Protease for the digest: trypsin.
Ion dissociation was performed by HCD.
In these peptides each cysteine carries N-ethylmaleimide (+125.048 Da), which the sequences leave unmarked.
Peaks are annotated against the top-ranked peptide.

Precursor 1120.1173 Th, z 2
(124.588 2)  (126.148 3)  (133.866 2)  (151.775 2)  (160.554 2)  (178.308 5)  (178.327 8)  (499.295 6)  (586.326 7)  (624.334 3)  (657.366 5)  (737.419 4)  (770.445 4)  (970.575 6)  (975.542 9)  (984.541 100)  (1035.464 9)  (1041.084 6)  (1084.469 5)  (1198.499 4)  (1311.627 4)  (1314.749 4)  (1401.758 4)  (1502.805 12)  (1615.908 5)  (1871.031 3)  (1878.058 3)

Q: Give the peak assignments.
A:
- 499.30: y4
- 586.33: y5
- 624.33: b7
- 657.37: y6
- 737.42: b8
- 770.45: y7
- 970.58: y9
- 975.54: y20-H2O^2
- 984.54: y20^2
- 1041.08: y21^2
- 1314.75: y13
- 1401.76: y14
- 1502.81: y15
- 1615.91: y16
- 1871.03: y19

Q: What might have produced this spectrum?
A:
- ASLPPSALTSSASVTVLASPVQR - 0.99

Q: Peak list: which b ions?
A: b7 and b8.

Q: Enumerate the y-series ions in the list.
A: y4, y5, y6, y7, y9, y13, y14, y15, y16, y19, y20 and y21.